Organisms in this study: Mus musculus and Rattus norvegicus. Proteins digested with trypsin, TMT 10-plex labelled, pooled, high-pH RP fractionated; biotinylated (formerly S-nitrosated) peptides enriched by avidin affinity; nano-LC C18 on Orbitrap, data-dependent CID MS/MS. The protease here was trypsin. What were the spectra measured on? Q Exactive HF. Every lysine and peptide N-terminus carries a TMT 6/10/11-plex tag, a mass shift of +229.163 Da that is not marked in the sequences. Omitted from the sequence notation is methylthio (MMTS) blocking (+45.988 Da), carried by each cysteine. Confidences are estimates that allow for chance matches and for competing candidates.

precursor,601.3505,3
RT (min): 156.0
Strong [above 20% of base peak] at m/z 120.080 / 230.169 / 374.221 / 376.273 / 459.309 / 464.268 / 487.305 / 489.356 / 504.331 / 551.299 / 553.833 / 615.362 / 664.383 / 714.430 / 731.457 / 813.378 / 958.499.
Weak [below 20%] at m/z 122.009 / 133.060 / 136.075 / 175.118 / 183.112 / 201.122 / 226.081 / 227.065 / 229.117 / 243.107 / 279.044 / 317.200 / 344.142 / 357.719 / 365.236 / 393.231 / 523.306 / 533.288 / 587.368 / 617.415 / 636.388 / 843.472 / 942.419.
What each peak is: 201.122 [internal-VE-CO] | 229.117 [internal-VE] | 230.169 [whole tag] | 243.107 [internal-NQ] | 317.200 [b1] | 344.142 [internal-VED] | 357.719 [y4-NH3 2+] | 374.221 [b2] | 376.273 [y1] | 459.309 [a3] | 487.305 [b3] | 489.356 [y2] | 587.368 [a4] | 615.362 [b4] | 617.415 [y3] | 714.430 [b5] | 731.457 [y4] | 843.472 [b6] | 958.499 [b7]
Proposed peptide: SGLQVEDLNQLK
Estimated confidence: almost certain, 99%
Not ruled out: none close
Chemical formula: C73[13C]8H138N18[15N]2O25
Monoisotopic mass: 1801.0351 Da
Mass error: -3.0 ppm
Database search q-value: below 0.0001
Protein match: tetrahydrofolate synthase (Fpgs, A0ABK0LTV5)
Protein positions: 86-97
Species: Rattus norvegicus
Neutral mass: 1801.030 Da
Stretches of unproven order: none